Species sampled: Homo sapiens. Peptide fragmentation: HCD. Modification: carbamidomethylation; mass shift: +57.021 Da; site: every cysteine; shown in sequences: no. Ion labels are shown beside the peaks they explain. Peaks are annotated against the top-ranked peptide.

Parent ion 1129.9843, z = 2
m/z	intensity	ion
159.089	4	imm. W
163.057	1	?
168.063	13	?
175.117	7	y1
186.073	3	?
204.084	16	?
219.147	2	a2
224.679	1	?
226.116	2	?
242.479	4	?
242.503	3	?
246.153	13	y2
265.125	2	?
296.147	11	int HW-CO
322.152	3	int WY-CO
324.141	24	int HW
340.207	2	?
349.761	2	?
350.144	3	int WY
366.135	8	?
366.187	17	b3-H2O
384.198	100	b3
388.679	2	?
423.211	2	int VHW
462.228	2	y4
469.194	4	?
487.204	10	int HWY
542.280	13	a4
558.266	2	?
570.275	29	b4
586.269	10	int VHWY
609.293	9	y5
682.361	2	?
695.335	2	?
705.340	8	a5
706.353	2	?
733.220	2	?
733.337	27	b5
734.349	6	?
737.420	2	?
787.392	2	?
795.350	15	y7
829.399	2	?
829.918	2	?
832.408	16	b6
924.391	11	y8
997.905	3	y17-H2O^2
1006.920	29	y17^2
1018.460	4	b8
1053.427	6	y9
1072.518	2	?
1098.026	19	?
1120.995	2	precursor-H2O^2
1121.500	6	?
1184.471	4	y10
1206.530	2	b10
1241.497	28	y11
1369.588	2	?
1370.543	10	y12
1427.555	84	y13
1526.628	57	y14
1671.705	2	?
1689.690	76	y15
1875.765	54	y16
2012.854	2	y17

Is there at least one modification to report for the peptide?
Nope.

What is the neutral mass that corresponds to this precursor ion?
Mass (neutral) 2257.954 Da, computed as (m/z − 1.00728) × 2.

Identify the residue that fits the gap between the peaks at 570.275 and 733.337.
Taking the difference yields 163.062, in agreement with tyrosine (Y), residue mass 163.063.

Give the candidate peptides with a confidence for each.
FVHWYVGEGMEEGEFSEAR [confident, 99%]

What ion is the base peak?
At m/z 384.198: b3, corresponding to the first 3 residues (FVH), charge 1+.

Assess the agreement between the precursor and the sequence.
The mass error is -8.8 ppm, as the calculated m/z is 1129.9942.

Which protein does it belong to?
Tubulin alpha-1A chain (TUBA1A, Q71U36), residues 404 to 422; the same sequence is also encoded elsewhere (other genes: 7).